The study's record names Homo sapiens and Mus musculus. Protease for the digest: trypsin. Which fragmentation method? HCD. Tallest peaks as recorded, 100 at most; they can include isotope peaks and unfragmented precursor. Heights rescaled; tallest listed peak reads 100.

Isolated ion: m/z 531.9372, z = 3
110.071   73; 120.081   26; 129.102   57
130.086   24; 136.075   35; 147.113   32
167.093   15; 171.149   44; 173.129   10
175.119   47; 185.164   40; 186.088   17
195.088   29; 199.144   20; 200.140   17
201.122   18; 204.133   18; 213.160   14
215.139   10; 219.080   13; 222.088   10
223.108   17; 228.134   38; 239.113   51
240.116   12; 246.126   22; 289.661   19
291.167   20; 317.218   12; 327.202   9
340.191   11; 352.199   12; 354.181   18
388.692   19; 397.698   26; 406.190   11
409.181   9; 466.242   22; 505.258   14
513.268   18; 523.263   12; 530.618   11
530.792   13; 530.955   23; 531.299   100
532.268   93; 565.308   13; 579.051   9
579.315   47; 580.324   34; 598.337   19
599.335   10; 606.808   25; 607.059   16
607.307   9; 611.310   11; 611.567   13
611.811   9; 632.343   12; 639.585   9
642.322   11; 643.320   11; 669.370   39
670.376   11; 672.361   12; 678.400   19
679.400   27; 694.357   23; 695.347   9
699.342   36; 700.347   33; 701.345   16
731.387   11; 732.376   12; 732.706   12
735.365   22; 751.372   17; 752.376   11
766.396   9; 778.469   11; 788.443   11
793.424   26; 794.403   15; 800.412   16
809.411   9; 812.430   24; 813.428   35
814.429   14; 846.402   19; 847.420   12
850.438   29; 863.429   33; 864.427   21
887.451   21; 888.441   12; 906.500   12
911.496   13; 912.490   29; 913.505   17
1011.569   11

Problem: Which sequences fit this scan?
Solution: RIHNGESMAYLFR, 99%

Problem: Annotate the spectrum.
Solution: immonium H at 110.071; immonium F at 120.081; immonium Y at 136.075; y1 at 175.119; b3++ at 204.133; b5++ at 289.661; b6++ at 354.181; b7-H2O++ at 388.692; b7++ at 397.698; y4-H2O at 580.324; y4 at 598.337; y4 isotope at 599.335; y5 at 669.370; y5 isotope at 670.376; a7 at 766.396; b7 at 794.403; y6 at 800.412; y7 at 887.451

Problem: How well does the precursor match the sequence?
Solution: Taking 531.9367 as the calculated m/z, the error equals +1.0 ppm.

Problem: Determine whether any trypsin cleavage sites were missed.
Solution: It contains 1, located after R1.